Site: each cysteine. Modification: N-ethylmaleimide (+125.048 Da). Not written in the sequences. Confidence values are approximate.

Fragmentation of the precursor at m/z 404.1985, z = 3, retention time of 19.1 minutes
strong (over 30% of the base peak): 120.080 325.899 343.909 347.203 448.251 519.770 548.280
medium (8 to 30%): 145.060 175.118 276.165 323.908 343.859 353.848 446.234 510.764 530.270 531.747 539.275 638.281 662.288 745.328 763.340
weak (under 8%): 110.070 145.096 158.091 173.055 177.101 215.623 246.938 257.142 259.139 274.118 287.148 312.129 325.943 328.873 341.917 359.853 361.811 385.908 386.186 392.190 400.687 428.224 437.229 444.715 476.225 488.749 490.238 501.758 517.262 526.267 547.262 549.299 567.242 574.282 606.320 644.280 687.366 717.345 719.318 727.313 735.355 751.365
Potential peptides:
* N(deam)GFREGTTATR [99%]
Mods: deamidation on N1; Calculated monoisotopic mass: 1209.5738 Da; Mass error: -0.1 ppm; Intensity explained: 53%; Bonds covered: 10 of 10; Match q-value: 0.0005
Ion assignments:
120.080  immonium F
145.060  a2
158.091  y1-NH3
173.055  b2
175.118  y1
215.623  y4-H2O²⁺
259.139  y2-NH3
276.165  y2
347.203  y3
437.229  y8-H2O²⁺
446.234  y8²⁺
448.251  y4
476.225  b4
490.238  int. GFRE
510.764  y9-H2O²⁺
519.770  y9²⁺
539.275  y10-H2O²⁺
548.280  y10²⁺
549.299  y5
606.320  y6
644.280  b6-H2O
662.288  b6
717.345  y7-H2O
735.355  y7
745.328  b7-H2O
763.340  b7

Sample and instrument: Species in the dataset: Yarrowia lipolytica and Rhodotorula toruloides. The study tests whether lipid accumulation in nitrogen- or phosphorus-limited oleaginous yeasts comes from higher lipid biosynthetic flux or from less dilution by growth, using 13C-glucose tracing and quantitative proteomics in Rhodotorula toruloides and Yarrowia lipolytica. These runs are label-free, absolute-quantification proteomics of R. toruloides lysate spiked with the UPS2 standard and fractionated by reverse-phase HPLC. Sample conditions: strain: IFO0880; material: cells; method: label-free data-dependent acquisition, Orbitrap Fusion Lumos. For digestion, trypsin was used. Fragmentation: HCD.